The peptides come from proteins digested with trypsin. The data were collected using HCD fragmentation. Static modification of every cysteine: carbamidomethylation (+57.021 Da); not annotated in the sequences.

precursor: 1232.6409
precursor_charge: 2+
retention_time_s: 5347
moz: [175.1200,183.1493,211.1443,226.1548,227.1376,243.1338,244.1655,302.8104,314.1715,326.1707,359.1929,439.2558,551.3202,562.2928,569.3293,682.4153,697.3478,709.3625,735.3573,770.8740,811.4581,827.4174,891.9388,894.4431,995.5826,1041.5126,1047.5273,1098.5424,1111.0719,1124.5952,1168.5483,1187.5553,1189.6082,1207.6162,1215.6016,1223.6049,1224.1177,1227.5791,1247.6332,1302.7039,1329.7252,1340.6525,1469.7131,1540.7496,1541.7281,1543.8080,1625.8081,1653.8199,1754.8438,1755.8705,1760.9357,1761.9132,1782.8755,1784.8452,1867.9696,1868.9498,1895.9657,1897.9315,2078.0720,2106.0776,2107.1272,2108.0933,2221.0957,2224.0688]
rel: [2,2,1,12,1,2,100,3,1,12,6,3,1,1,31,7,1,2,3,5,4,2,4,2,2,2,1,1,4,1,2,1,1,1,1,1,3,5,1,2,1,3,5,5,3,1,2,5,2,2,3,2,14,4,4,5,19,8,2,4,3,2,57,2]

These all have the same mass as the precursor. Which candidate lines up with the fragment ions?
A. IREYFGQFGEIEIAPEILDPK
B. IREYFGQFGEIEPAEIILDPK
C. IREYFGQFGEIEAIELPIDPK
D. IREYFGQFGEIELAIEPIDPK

Option: C; peptide: IREYFGQFGEIEAIELPIDPK.

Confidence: 99%
Identified fragments:
mz,ion
244.17,y2
2221.10,b19
569.33,y5
1895.97,b16
1782.88,b15
226.15,y2-H2O
326.17,internal PID
682.42,y6
359.19,y3
1540.75,b13
1469.71,b12
1227.58,b10
1653.82,b14
770.87,b13++
1867.97,a16
2106.08,b18
891.94,b15++
811.46,y7
1111.07,b19++
1340.65,b11
735.36,b12++
1224.12,parent-NH3++
439.26,internal LPID
894.44,b7
1041.51,b8
995.58,y9
827.42,b14++
709.36,b5
243.13,internal EI
183.15,internal LP-CO
314.17,internal IEA
562.29,b4
211.14,internal LP
1098.54,b9
227.14,y2-NH3
551.32,y5-H2O